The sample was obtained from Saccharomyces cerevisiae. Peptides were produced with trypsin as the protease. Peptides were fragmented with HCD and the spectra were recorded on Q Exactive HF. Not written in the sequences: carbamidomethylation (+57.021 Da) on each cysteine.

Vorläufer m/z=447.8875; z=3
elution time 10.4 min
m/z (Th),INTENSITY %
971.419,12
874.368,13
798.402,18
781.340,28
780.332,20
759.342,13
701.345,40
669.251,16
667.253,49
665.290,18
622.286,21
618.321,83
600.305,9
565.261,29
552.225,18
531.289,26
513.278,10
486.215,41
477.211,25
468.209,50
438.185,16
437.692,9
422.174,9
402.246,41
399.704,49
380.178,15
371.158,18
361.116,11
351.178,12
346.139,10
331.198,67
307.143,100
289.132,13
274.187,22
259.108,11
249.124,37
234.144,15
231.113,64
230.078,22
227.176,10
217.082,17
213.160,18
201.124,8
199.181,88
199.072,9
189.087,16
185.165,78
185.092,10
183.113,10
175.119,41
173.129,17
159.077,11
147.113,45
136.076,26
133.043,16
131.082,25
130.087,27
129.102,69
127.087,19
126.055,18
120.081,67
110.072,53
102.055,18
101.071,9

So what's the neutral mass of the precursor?
The expression (m/z − 1.00728) × 3 evaluates to 1340.641 Da.

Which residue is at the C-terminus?
Lysine (K).

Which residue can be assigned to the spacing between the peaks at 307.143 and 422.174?
Gap 115.031: aspartate (D), residue mass 115.027.

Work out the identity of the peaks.
m/z 147.11: y1 +K
m/z 307.14: y2 +C
m/z 422.17: y3 +D
m/z 622.29: y5 +TV
m/z 759.34: y6 +H
m/z 380.18: y6^2+
m/z 874.37: y7 +N(deam)
m/z 437.69: y7^2+
m/z 971.42: y8 +P
m/z 486.22: y8^2+
m/z 565.26: y10^2+ +SA
m/z 213.16: b2 +VL
m/z 129.10: y1-18
m/z 130.09: y1-17
m/z 289.13: y2-18
m/z 477.21: y8-18^2+
m/z 185.17: a2
m/z 371.16: SAPN(deam) internal
m/z 665.29: PN(deam)HTVD internal
m/z 110.07: immonium H
m/z 133.04: immonium C(cam)

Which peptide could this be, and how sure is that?
VLSAPN(deam)HTVDCK, 99%

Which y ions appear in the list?
y1, y2, y3, y5, y6, y7, y8 and y10.

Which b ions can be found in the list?
b2.

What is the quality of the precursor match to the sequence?
The deviation from the calculated m/z of 447.8871 is +0.9 ppm.